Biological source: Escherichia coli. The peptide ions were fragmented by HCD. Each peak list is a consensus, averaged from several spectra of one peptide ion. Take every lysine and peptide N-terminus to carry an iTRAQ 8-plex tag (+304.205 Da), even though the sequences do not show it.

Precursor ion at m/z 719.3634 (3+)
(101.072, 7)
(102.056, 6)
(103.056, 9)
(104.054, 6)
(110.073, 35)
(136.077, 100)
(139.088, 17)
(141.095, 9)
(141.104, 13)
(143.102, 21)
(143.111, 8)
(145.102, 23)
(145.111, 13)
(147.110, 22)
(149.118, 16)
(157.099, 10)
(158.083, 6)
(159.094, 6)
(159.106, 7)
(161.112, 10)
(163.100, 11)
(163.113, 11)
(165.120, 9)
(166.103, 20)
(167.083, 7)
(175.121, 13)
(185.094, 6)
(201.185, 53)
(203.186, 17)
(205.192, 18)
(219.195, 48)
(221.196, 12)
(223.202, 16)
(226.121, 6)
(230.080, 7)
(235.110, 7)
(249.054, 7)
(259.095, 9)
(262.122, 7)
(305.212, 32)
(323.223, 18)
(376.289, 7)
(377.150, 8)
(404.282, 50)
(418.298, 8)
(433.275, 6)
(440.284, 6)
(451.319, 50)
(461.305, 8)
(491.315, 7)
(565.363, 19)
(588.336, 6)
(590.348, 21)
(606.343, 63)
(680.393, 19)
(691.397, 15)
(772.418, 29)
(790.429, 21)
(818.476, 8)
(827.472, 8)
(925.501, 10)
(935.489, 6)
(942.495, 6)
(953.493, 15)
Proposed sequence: VSDPSYFNDFDNK
Est. probability: 99%
Modifications: only the fixed ones
Calculated mass: 2155.0683 Da
Matched intensity: 42%
Bond coverage: 9 of 12
Order taken from the database: P4-S5, F7-N8, D9-F10
Ion assignments:
- 136.08: immonium Y
- 305.21: intact tag
- 376.29: a1
- 377.15: FND internal
- 404.28: b1
- 451.32: y1
- 491.32: b2
- 565.36: y2
- 588.34: b3-18
- 606.34: b3
- 680.39: y3
- 772.42: b5-18
- 790.43: b5
- 925.50: a6
- 935.49: b6-18
- 942.50: y5
- 953.49: b6